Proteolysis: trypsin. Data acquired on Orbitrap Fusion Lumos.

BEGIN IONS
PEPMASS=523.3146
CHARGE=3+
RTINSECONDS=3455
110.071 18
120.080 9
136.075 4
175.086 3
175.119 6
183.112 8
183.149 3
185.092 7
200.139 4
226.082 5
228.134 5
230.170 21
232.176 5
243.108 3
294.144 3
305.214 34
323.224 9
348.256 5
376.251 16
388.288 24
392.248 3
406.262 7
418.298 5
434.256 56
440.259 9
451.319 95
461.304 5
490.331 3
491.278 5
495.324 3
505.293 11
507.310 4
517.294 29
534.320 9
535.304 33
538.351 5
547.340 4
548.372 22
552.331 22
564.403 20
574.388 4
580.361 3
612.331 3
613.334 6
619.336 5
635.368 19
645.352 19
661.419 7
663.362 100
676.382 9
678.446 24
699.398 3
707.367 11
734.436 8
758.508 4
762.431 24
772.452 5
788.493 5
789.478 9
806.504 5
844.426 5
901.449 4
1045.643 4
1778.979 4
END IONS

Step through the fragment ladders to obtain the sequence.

At charge 3+, a precursor m/z of 523.3146 gives a neutral mass of 1566.922 Da.

y series, read from the C-terminus, beginning at water plus a proton (19.018):
y1 451.319: +432.301 = K(+304.21)
y2 564.403: +113.084 = L/I
y3 678.446: +114.043 = N
y4 806.504: +128.058 = Q
Whole peptide (MH+) minus the last y ion: 761.43 = an unassigned stretch

b ladder as read from the N-terminus, with a proton (1.007) as the base:
b1 434.256: +433.249 = E with the terminal +304.21
b2 535.304: +101.048 = T
b3 663.362: +128.058 = Q
b4 762.431: +99.069 = V

Peptide matched to the spectrum: (tmtpro)-ETQVQNLK(tmtpro), computed mass 1566.923 Da. Note that the steps do not separate L from I.

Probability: 99%
Fragment matches:
m/z 200.14: int(QV-CO)
m/z 228.13: int(QV)
m/z 243.11: int(QN)
m/z 305.21: intact tag
m/z 406.26: a1
m/z 434.26: b1
m/z 451.32: y1
m/z 507.31: a2
m/z 517.29: b2-H2O
m/z 535.30: b2
m/z 564.40: y2
m/z 635.37: a3
m/z 645.35: b3-H2O
m/z 661.42: y3-NH3
m/z 663.36: b3
m/z 678.45: y3
m/z 734.44: a4
m/z 762.43: b4
m/z 788.49: y4-H2O
m/z 789.48: y4-NH3
m/z 806.50: y4